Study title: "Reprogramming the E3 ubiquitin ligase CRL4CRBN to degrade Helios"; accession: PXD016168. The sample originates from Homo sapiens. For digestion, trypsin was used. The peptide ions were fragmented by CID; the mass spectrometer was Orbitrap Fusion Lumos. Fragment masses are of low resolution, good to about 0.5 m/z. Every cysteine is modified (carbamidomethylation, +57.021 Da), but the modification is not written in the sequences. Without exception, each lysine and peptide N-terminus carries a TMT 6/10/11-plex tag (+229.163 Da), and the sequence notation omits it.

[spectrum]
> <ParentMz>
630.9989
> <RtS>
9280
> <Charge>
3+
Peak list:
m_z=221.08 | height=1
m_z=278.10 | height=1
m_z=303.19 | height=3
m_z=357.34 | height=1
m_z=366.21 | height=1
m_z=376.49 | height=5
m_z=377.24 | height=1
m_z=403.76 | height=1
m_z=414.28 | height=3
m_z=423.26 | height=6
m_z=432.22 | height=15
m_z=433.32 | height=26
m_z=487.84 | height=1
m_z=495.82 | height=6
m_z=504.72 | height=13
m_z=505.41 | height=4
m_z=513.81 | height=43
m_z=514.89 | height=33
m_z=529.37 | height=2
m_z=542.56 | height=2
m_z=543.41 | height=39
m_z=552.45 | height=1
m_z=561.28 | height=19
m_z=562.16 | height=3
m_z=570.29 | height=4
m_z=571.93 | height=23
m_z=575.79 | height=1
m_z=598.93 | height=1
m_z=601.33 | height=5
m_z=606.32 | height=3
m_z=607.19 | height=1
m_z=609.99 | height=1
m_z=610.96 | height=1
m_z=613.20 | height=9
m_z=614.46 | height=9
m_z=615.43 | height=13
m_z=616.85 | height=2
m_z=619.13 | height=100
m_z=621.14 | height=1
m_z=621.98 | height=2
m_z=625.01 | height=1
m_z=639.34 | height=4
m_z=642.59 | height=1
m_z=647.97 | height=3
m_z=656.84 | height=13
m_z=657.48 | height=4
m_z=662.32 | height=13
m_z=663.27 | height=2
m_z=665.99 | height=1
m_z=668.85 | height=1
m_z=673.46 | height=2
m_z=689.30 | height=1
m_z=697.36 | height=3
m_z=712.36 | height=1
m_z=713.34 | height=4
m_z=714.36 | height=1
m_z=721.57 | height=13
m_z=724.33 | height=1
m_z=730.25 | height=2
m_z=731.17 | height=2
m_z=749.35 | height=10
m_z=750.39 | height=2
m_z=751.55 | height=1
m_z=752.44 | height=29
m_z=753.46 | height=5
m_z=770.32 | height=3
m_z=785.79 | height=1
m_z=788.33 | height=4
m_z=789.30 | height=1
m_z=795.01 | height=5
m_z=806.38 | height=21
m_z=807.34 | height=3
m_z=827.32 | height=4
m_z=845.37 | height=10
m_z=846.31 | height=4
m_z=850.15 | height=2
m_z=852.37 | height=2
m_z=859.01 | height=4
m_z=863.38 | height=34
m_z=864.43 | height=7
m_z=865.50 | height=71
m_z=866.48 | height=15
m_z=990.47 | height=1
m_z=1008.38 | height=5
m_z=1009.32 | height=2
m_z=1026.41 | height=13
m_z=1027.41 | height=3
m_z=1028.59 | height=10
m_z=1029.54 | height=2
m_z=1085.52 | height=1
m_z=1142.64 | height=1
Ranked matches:
#1 VYFLIYGGSTEEQR, 99%
Mods: only the fixed ones
Chemical formula: C84[13C]4H132N19[15N]O26
Calculated monoisotopic mass: 1889.9726 Da
Precursor mass error: +1.2 ppm
Bonds covered: 11 of 13
Precursor neutral mass: 1889.975 Da
Marked peaks: 303.19 [y2], 432.22 [y3], 561.28 [y4], 662.32 [y5], 749.35 [y6], 806.38 [y7], 863.38 [y8], 1026.41 [y9], 513.81 [y9(2+)], 570.29 [y10(2+)], 639.34 [b3], 752.44 [b4], 865.50 [b5], 433.32 [b5(2+)], 1028.59 [b6], 543.41 [b7(2+)], 571.93 [b8(2+)], 615.43 [b9(2+)], 795.01 [b12(2+)], 859.01 [b13(2+)], 414.28 [y3-18], 788.33 [y7-18], 845.37 [y8-18], 423.26 [y8-18(2+)], 504.72 [y9-18(2+)], 606.32 [b9-18(2+)], 656.84 [b10-18(2+)], 721.57 [b11-18(2+)], 562.16 [y4 M+1], 663.27 [y5 M+1], 750.39 [y6 M+1], 753.46 [b4 M+1], 789.30 [y7-18 M+1], 807.34 [y7 M+1], 864.43 [y8 M+1], 866.48 [b5 M+1], 1027.41 [y9 M+1], 1029.54 [b6 M+1]